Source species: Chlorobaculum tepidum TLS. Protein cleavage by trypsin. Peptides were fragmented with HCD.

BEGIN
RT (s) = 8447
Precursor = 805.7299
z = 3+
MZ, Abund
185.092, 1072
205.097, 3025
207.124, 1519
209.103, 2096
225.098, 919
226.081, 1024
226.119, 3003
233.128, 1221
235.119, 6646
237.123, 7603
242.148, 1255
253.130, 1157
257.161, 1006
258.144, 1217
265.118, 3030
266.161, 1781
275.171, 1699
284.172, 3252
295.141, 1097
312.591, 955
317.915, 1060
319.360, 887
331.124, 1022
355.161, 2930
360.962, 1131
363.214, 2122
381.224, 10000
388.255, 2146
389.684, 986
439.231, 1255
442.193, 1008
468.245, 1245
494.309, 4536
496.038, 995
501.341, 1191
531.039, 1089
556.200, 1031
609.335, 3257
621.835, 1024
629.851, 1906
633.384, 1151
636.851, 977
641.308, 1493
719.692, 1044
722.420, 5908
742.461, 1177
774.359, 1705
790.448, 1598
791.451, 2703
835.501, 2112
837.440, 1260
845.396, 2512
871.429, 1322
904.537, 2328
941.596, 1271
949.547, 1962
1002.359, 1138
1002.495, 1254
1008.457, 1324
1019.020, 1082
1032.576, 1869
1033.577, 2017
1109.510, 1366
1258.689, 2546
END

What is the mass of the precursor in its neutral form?
2414.168 Da = 3 × (m/z − 1.00728).

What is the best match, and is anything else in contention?
1) GFMTTVHAYTNDQNILDLPHK - firm, 99%

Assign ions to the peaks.
b_2 at 205.097 | y_2-H2O at 266.161 | y_2 at 284.172 | int(TND) at 331.124 | y_3-H2O at 363.214 | y_3 at 381.224 | int(TTVH) at 439.231 | y_4 at 494.309 | y_5 at 609.335 | y_6 at 722.420 | b_7 at 774.359 | y_7 at 835.501 | b_8 at 845.396 | y_8 at 949.547 | b_9 at 1008.457 | b_10 at 1109.510
Likely interfering peptide: TYSPQEISAMILQK (2+), giving b_2 at 265.118 | y_2 at 275.171 | y_3 at 388.255 | y_4 at 501.341 | y_7 at 790.448 | y_9 at 1032.576